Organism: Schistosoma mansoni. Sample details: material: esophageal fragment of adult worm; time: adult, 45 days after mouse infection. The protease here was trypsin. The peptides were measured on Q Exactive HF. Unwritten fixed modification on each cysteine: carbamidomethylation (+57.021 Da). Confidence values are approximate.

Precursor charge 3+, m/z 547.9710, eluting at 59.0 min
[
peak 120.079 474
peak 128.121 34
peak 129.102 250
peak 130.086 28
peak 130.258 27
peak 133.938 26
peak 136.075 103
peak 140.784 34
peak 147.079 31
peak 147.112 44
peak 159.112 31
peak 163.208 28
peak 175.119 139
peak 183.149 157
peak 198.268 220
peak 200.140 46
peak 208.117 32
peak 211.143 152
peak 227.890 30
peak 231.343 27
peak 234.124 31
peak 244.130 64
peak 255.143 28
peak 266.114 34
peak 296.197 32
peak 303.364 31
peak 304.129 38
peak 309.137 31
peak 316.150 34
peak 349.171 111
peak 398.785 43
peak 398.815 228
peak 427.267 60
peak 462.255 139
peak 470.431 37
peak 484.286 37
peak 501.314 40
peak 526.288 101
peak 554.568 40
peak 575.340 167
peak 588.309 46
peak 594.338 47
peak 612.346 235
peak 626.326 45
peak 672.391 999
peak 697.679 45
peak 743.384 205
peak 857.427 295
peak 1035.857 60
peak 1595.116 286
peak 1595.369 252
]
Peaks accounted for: y1 (147.112) | y3 (349.171) | y4 (462.255) | y5 (575.340) | y6 (672.391) | b2 (200.140) | b5 (427.267) | b6 (484.286) | b7 (612.346) | b8 (743.384) | b9 (857.427) | y1-H2O (129.102) | y1-NH3 (130.086) | y2-H2O (244.130) | b3-H2O++ (120.079) | b7-H2O (594.338) | internal IP-CO (183.149) | internal IP (211.143) | internal LSD (316.150) | internal PLLSD (526.288)
Rank 1: KAGGLGQMNIPLLSDK (high)
Mods: none | Precursor error: -0.5 ppm | Bonds covered: 11 of 15 | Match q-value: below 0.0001 | Precursor neutral mass: 1640.891 Da | Residues whose order the peaks leave open: K1-A2, G3-L5, S14-D15